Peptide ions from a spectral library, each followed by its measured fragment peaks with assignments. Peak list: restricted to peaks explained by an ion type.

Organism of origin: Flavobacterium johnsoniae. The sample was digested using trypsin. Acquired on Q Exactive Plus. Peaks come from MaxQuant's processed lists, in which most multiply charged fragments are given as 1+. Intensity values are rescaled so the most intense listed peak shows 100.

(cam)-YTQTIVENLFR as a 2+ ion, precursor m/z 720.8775
101.071	5	imm(Q)
102.055	6	imm(E)
120.081	54	imm(F)
136.075	33	imm(Y)
175.118	10	y1
187.144	5	internal TI-CO
193.097	100	a1
197.128	4	internal TI-H2O
212.102	6	internal TQ-H2O
215.138	4	internal TI
230.113	6	internal TQ
294.144	14	a2
304.129	19	b2-H2O
322.139	12	b2
322.185	5	y2
432.186	6	b3-H2O
435.267	5	y3
450.196	5	b3
533.233	11	b4-H2O
549.307	19	y4
646.318	4	b5-H2O
678.358	17	y5
777.424	63	y6
890.511	40	y7
991.556	76	y8
1101.592	22	y9-H2O
1119.611	76	y9
1220.657	32	y10
Assignment confidence: high

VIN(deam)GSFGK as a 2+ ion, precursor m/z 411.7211
60.045	4	imm(S)
72.081	61	imm(V)
84.081	28	imm(K-NH3)
86.097	100	imm(L/I)
120.081	24	imm(F)
129.102	64	y1-H2O
130.086	12	y1-NH3
147.112	16	y1
185.165	56	a2
186.123	3	y2-H2O
204.134	11	y2
213.159	8	b2
235.107	4	internal SF
260.087	3	internal N(deam)GS
351.202	5	y3
495.255	13	y5
592.275	2	y6-H2O
610.282	52	y6
723.365	12	y7
Assignment confidence: very high

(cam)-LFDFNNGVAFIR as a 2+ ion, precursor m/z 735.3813
120.081	39	imm(F)
143.118	100	a1
175.119	9	y1
262.118	3	internal FN
288.201	6	y2
290.186	44	a2
318.181	4	b2
433.208	16	b3
435.271	6	y3
506.308	9	y4
662.400	15	y6
776.439	10	y7
890.483	31	y8
1037.553	23	y9
1135.542	7	y10-NH3
1152.577	84	y10
1282.624	2	y11-NH3
1299.638	38	y11
Assignment confidence: high